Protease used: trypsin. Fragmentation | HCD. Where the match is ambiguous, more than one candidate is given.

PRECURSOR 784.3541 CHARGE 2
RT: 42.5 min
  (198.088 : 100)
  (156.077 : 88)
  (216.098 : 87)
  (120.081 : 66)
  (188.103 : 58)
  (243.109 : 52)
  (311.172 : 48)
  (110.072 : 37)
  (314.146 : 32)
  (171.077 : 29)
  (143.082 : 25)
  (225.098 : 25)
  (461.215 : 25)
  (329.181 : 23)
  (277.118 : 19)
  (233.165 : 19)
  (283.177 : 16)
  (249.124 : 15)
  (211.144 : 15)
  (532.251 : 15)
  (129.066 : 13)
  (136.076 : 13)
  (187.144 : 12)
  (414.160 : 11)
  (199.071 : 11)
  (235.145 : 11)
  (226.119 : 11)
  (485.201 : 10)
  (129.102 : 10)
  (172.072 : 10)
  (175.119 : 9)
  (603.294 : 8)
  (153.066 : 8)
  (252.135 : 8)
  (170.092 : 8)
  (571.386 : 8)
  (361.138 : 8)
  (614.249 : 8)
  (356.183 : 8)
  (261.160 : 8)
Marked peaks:
- 156.077: y1+ +H
- 243.109: y2+ +S
- 314.146: y3+ +A
- 461.215: y4+ +F
- 532.251: y5+ +A
- 603.294: y6+ +A
- 216.098: b2+ +NT
- 329.181: b3+ +I
- 225.098: y2-H2O+
- 198.088: b2-H2O+
- 199.071: b2-NH3+
- 311.172: b3-H2O+
- 188.103: a2+
- 143.082: internal AA
- 233.165: internal IF-CO
- 249.124: internal FE-CO
- 261.160: internal IF
- 277.118: internal FE
- 361.138: internal SGTD
- 110.072: imm(H)
- 120.081: imm(F)
Peptide: NTIFESGTDAAFASH [firm]
Modified residues: none
Chemical formula: C68H98N18O25
Matched intensity: 78%
Bonds covered: 8 of 14
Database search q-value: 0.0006
Observed mass: 1566.694 Da
Specificity: one end was not made by the enzyme
Order not shown by the fragments: N1-T2, F4-D9